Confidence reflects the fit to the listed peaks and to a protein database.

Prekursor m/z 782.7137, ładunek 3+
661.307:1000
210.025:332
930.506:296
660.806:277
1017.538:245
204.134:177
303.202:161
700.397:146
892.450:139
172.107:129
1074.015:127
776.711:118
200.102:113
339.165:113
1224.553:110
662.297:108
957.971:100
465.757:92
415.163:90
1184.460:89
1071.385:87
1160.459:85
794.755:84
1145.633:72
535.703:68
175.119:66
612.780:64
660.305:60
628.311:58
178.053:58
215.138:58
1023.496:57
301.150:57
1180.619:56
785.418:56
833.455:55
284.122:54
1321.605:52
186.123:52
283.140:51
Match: no reliable match
Measured neutral mass: 2345.119 Da

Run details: The sample originates from Mus musculus. Sample details: strain: E14TG2a embryonic stem cells; material: nuclear extract; genotype: 3xHA-E2F6 expressing; treatment: anti-HA immunoprecipitation. Run on Q Exactive Plus.